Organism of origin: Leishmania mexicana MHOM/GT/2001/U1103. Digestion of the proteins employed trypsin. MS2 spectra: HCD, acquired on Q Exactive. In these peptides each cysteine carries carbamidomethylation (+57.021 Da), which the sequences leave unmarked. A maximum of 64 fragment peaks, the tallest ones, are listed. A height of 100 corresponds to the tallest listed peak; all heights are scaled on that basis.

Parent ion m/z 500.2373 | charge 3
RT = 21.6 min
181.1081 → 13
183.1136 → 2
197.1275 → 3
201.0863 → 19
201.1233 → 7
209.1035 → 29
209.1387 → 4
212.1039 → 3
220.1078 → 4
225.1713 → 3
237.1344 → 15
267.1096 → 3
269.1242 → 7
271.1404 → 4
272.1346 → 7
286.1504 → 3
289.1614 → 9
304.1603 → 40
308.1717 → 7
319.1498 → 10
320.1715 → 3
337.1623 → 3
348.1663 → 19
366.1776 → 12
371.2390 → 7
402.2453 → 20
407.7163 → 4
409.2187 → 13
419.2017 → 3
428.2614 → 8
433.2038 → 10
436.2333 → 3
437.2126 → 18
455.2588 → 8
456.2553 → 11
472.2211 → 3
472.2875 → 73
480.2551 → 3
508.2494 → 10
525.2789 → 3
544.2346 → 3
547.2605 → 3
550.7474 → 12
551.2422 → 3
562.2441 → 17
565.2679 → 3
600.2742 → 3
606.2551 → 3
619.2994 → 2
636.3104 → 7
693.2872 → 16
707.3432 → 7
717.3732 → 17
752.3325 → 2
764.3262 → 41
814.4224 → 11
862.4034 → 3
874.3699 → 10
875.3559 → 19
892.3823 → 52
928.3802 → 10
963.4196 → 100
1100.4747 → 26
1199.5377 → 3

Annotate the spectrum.
304.1603 -> y2; 433.2038 -> y3; 562.2441 -> y4; 693.2872 -> y5; 764.3262 -> y6; 892.3823 -> y7; 963.4196 -> y8; 1100.4747 -> y9; 550.7474 -> y9^2; 1199.5377 -> y10; 600.2742 -> y10^2; 286.1504 -> y2-H2O; 544.2346 -> y4-H2O; 874.3699 -> y7-H2O; 875.3559 -> y7-NH3; 717.3732 -> b7-H2O; 181.1081 -> int(HA-CO); 201.0863 -> int(AE); 209.1035 -> int(HA); 209.1387 -> int(VH-CO); 237.1344 -> int(VH); 271.1404 -> int(AQA); 308.1717 -> int(VHA); 337.1623 -> int(HAQ); 348.1663 -> int(EVH-H2O); 366.1776 -> int(EVH); 436.2333 -> int(VHAQ); 437.2126 -> int(AEVH)

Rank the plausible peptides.
1) VAEVHAQAMEEER - 0.99